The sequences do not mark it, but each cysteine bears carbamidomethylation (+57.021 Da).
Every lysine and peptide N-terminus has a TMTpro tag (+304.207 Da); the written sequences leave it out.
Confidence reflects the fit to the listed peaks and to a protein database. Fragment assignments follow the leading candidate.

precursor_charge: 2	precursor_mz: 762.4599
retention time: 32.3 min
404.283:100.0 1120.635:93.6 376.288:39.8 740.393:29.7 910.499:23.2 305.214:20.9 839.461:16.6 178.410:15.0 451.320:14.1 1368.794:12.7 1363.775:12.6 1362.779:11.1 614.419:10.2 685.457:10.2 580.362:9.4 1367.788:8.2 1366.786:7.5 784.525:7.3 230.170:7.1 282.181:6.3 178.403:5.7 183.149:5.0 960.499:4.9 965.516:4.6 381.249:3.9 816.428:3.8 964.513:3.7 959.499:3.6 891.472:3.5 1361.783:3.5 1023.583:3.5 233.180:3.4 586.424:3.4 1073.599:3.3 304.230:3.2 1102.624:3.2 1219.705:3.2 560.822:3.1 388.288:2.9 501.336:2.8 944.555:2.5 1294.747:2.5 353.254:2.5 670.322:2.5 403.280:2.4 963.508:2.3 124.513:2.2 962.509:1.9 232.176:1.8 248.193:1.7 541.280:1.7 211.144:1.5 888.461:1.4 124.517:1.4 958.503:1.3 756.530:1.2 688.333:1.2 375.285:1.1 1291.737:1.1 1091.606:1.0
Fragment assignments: 451.320 is y1 +K | 580.362 is y2 +E | 740.393 is y3 +C | 839.461 is y4 +V | 910.499 is y5 +A | 1023.583 is y6 +I | 1120.635 is y7 +P | 560.822 is y7++ | 404.283 is b1 +V | 501.336 is b2 +P | 614.419 is b3 +I | 685.457 is b4 +A | 784.525 is b5 +V | 944.555 is b6 +C | 1073.599 is b7 +E | 1102.624 is y7-H2O | 376.288 is a1 | 586.424 is a3 | 756.530 is a5 | 183.149 is internal PI-CO | 211.144 is internal PI | 282.181 is internal PIA | 381.249 is internal PIAV | 541.280 is internal PIAVC | 670.322 is internal PIAVCE | 305.214 is intact tag
Sequences that fit: {"VPIAVCEK": 0.99}
Modifications: only the fixed ones
Molecular formula: C56[13C]14H120N12[15N]4O18S
Monoisotopic mass: 1522.9038 Da
Precursor error: +0.9 ppm
Intensity explained: 74%
Bond coverage: 7 of 7
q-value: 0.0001
From protein: 1-phosphatidylinositol 3-phosphate 5-kinase (PIKFYVE, Q9Y2I7)
Protein positions: 1658-1665
Neutral mass: 1522.905 Da

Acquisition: The biological material was derived from Homo sapiens. Protein cleavage by trypsin. Instrument and fragmentation method: Orbitrap Fusion Lumos, HCD.